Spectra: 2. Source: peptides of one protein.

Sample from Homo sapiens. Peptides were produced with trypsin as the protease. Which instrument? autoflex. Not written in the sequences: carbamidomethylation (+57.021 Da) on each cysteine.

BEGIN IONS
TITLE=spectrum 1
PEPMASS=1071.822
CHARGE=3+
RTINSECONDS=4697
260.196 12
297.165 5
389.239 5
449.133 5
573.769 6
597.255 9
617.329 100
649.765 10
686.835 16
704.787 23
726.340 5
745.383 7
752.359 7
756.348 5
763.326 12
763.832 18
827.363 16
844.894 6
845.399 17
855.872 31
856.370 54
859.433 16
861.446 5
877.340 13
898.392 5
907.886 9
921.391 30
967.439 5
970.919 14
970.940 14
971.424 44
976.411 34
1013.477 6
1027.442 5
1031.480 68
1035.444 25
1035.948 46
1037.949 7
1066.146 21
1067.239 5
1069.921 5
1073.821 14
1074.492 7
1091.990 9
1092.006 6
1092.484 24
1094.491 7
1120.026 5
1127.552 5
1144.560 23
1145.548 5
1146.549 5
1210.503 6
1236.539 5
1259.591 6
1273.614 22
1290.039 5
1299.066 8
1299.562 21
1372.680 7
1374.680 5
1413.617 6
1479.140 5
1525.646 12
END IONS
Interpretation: HGFESGDFVSFSEVQGMVELN(deam)GNQPMEIK
Probability: 95%
Also possible: none found
Marked peaks: y2 (260.20); y3 (389.24); y5 (617.33); y6 (745.38); y7 (859.43); y9 (1031.48); y10 (1144.56); y11 (1273.61); y12 (1372.68); y12++ (686.84); y13++ (752.36); y15++ (844.89); b8 (877.34); b9 (976.41); b11 (1210.50); b14 (1525.65); b14++ (763.33); b15++ (827.36); b16++ (855.87); b17++ (921.39); b18++ (970.92); b19++ (1035.44); b20++ (1091.99); b24++ (1299.07); y9-H2O (1013.48); y10-NH3 (1127.55); b13-H2O++ (704.79); b24-H2O++ (1290.04); precursor-NH3+++ (1066.15); b14++ iso1 (763.83); b16++ iso1 (856.37); b19++ iso1 (1035.95); b20++ iso1 (1092.48); b24++ iso1 (1299.56)

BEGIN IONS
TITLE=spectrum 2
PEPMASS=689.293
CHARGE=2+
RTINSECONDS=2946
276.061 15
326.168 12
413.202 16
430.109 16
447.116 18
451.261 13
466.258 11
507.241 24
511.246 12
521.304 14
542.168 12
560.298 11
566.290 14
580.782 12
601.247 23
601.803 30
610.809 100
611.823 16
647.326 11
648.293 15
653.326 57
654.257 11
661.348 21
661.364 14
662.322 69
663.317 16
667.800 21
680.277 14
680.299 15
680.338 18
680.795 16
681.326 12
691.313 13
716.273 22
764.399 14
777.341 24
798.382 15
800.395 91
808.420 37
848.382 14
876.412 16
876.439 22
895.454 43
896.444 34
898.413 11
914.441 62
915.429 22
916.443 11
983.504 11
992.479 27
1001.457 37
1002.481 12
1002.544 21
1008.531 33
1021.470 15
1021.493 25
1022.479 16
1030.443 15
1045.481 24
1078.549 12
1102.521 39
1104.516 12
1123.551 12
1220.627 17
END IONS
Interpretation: CDTSNFSDYIR
Probability: 99%
Also possible: none found
Marked peaks: y3 (451.26); y4 (566.29); y5 (653.33); y6 (800.40); y7 (914.44); y8 (1001.46); y9 (1102.52); b2 (276.06); y7-H2O (896.44); precursor-H2O++ (680.28)

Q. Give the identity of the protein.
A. Ubiquitin-like modifier-activating enzyme 1 (UBA1, P22314).

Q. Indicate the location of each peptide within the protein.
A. HGFESGDFVSFSEVQGMVELNGNQPMEIK (240-268), CDTSNFSDYIR (278-288).

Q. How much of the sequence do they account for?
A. In residues: 40 of 1058, or 4%.